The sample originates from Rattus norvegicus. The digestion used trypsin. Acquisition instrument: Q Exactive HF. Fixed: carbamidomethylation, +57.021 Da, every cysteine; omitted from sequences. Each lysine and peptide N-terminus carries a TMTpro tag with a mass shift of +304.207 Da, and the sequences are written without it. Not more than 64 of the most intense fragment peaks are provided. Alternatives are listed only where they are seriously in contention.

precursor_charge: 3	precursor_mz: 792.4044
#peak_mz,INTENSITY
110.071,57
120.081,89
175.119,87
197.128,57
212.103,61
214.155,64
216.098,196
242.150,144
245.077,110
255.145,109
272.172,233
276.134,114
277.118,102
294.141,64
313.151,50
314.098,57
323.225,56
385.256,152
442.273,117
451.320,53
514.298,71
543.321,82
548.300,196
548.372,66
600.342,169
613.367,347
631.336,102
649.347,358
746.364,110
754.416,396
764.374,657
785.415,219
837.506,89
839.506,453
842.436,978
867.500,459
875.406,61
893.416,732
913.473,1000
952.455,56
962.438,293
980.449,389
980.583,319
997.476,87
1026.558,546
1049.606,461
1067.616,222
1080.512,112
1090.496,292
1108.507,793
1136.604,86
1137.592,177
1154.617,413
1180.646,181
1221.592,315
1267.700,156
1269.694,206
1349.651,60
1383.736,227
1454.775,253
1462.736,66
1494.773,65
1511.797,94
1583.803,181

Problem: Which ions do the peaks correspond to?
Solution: 913.473 [y9+] | 842.436 [y8+] | 1108.507 [b7+] | 893.416 [b5+] | 764.374 [b4+] | 1026.558 [y10+] | 1154.617 [y11+] | 980.449 [b6+] | 649.347 [b3+] | 613.367 [y5+] | 1221.592 [b8+] | 962.438 [b6-H2O+] | 1090.496 [b7-H2O+] | 272.172 [y2+] | 785.415 [y7+] | 548.300 [b2+] | 216.098 [int. SQ] | 1137.592 [y11-NH3+] | 1267.700 [y12+] | 385.256 [y3+] | 242.150 [int. QI] | 1080.512 [a7+] | 245.077 [int. DE] | 746.364 [b4-H2O+] | 255.145 [y2-NH3+] | 631.336 [b3-H2O+] | 175.119 [y1+] | 1136.604 [y11-H2O+] | 514.298 [y4+] | 1462.736 [b10+] | 214.155 [int. QI-CO] | 875.406 [b5-H2O+] | 1349.651 [b9+] | 952.455 [a6+]

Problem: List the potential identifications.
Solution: NETDESQIQLAGGDVELPR
Estimated probability: 0.99

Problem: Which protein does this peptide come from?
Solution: Complexin 3 (Cplx3, D4ABY0), residues 85 to 103.

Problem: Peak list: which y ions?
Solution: y1, y2, y3, y4, y5, y7, y8, y9, y10, y11 and y12.

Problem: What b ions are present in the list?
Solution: b2, b3, b4, b5, b6, b7, b8, b9 and b10.